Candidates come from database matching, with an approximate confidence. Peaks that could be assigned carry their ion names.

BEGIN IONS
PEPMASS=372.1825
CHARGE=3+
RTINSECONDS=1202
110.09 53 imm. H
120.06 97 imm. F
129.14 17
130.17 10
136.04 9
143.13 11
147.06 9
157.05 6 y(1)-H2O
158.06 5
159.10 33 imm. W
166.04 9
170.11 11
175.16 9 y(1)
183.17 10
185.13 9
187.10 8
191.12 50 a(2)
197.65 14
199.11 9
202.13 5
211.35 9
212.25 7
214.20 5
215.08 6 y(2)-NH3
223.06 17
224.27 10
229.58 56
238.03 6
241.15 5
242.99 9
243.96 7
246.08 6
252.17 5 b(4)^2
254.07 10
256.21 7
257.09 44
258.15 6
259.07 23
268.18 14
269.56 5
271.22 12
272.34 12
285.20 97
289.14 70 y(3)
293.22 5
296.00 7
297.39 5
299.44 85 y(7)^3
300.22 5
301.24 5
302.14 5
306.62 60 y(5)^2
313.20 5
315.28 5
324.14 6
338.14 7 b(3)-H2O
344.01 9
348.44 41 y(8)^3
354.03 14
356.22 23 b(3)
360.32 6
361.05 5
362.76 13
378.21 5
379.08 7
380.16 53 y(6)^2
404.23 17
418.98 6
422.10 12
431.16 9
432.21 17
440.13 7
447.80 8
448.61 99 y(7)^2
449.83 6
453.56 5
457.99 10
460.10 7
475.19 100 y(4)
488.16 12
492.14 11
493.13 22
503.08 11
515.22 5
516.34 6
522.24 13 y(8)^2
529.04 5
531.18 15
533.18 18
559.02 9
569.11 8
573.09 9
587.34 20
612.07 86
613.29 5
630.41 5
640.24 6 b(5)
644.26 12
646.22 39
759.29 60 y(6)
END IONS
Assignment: AFHFHWGGR, confident
PTMs: none
Theoretical neutral mass: 1113.5257 Da
Error: -0.0 ppm
Bond coverage: 7 of 8
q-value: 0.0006
Stretches of unproven order: none

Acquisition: Proteins were cut into peptides with trypsin. The instrument was Orbitrap Fusion Lumos, and the fragmentation method was HCD. Fragments were measured at unit resolution, so match them within 0.5 m/z.